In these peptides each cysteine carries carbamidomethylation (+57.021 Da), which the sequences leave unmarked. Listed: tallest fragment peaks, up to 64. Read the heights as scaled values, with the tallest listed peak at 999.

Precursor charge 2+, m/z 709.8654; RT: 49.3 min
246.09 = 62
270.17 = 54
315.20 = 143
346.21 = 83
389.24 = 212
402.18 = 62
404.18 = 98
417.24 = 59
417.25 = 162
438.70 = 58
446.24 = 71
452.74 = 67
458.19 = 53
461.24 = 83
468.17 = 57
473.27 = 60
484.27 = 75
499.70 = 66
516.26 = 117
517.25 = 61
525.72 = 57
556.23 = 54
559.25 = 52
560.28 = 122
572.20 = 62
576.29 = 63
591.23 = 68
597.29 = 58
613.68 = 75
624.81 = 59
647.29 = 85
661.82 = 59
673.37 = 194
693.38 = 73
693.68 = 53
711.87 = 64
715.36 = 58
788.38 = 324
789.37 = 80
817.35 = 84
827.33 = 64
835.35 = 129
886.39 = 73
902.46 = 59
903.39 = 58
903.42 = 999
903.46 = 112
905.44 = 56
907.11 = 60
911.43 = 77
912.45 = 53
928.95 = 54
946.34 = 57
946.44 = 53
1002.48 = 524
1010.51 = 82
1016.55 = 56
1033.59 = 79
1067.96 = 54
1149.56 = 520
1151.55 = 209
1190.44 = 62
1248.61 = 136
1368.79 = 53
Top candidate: AVVFVDDLNMPAK (almost certain, 99%)
Mods: none
Chemical formula: C64H103N15O19S
Matched intensity: 51%
Cleavages seen: 9 of 12
Measured neutral mass: 1417.716 Da
Stretches of unproven order: A1-V2, P11-K13
Peak assignments:
246.09 = 62 "internal-NM"
270.17 = 54 "unassigned"
315.20 = 143 "y3"
346.21 = 83 "internal-VVF"
389.24 = 212 "unassigned"
402.18 = 62 "unassigned"
404.18 = 98 "unassigned"
417.24 = 59 "unassigned"
417.25 = 162 "b4"
438.70 = 58 "unassigned"
446.24 = 71 "y4"
452.74 = 67 "unassigned"
458.19 = 53 "internal-DDLN"
461.24 = 83 "internal-VFVD"
468.17 = 57 "unassigned"
473.27 = 60 "unassigned"
484.27 = 75 "unassigned"
499.70 = 66 "unassigned"
516.26 = 117 "unassigned"
517.25 = 61 "unassigned"
525.72 = 57 "unassigned"
556.23 = 54 "unassigned"
559.25 = 52 "unassigned"
560.28 = 122 "y5"
572.20 = 62 "unassigned"
576.29 = 63 "unassigned"
591.23 = 68 "unassigned"
597.29 = 58 "unassigned"
613.68 = 75 "unassigned"
624.81 = 59 "y11++"
647.29 = 85 "unassigned"
661.82 = 59 "unassigned"
673.37 = 194 "y6"
693.38 = 73 "unassigned"
693.68 = 53 "unassigned"
711.87 = 64 "unassigned"
715.36 = 58 "unassigned"
788.38 = 324 "y7"
789.37 = 80 "unassigned"
817.35 = 84 "unassigned"
827.33 = 64 "unassigned"
835.35 = 129 "unassigned"
886.39 = 73 "y8-NH3"
902.46 = 59 "unassigned"
903.39 = 58 "unassigned"
903.42 = 999 "y8"
903.46 = 112 "unassigned"
905.44 = 56 "unassigned"
907.11 = 60 "unassigned"
911.43 = 77 "unassigned"
912.45 = 53 "unassigned"
928.95 = 54 "unassigned"
946.34 = 57 "unassigned"
946.44 = 53 "unassigned"
1002.48 = 524 "y9"
1010.51 = 82 "unassigned"
1016.55 = 56 "unassigned"
1033.59 = 79 "unassigned"
1067.96 = 54 "unassigned"
1149.56 = 520 "y10"
1151.55 = 209 "unassigned"
1190.44 = 62 "unassigned"
1248.61 = 136 "y11"
1368.79 = 53 "unassigned"

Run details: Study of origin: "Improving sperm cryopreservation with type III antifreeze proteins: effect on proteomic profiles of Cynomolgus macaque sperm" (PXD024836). The sample: organism: Macaca fascicularis; material: sperm. Digestion of the proteins employed trypsin. Measured on timsTOF Pro.